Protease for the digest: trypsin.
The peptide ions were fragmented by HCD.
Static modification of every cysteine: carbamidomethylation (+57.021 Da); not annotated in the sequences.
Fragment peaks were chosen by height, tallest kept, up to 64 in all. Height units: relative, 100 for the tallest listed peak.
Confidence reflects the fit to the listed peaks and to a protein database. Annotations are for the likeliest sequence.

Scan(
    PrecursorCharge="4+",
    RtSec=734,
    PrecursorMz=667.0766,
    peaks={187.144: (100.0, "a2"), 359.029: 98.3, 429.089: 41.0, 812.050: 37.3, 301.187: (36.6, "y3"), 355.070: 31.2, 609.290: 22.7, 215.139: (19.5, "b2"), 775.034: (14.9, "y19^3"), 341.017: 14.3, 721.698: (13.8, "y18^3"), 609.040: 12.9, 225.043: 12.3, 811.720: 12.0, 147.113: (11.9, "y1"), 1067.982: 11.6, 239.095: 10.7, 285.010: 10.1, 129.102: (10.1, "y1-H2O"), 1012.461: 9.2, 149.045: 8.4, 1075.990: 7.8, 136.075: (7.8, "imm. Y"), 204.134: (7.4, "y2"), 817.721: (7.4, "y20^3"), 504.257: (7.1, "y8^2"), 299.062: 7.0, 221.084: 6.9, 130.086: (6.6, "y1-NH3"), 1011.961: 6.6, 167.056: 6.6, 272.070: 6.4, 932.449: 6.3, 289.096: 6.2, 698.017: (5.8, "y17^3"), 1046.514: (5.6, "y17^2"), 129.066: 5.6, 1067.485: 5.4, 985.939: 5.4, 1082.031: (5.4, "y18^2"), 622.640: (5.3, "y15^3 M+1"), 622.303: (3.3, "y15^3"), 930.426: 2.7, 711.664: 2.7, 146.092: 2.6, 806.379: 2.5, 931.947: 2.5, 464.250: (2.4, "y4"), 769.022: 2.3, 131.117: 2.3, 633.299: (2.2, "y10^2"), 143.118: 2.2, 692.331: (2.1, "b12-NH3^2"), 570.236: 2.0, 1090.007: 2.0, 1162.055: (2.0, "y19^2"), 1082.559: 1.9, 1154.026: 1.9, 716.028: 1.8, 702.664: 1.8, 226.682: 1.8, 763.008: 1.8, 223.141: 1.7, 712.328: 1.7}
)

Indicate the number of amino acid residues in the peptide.
Residue count: 22.

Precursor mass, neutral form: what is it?
2664.277 Da, which is the difference m/z − 1.00728 multiplied by 4.

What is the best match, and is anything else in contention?
TLQCANIQLRSDEECRQVYPGK
Conf.: 99%